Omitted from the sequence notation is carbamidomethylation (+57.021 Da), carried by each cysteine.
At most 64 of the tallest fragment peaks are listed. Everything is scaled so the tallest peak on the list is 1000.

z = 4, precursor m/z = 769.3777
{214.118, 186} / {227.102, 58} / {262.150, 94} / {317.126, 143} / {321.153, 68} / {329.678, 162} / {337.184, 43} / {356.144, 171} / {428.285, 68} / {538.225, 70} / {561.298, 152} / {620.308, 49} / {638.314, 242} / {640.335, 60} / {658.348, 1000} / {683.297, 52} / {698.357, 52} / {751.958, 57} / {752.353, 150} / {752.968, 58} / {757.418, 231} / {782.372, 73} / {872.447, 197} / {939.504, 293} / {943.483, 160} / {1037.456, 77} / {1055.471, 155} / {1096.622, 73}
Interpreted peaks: 227.102 [internal PE] | 262.150 [y2] | 329.678 [y6++] | 356.144 [internal PEE] | 561.298 [y5] | 640.335 [y6-H2O] | 658.348 [y6] | 757.418 [y7] | 872.447 [y8] | 943.483 [y9] | 1037.456 [b10-NH3]
Call: ENGHVTISESPEELGTPGPSLADVPGLESR
Probability correct: 60%

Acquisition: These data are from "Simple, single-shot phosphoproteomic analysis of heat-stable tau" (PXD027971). The study covers Macaca mulatta and Rattus norvegicus. Sample details: material: dorsolateral prefrontal cortex; time: 19.5 years of age; age group: aged, low tau phosphorylation; extract: heat-stable fraction, total lysate (unenriched). Digestion was done with trypsin. Tandem mass spectra were obtained on Q Exactive.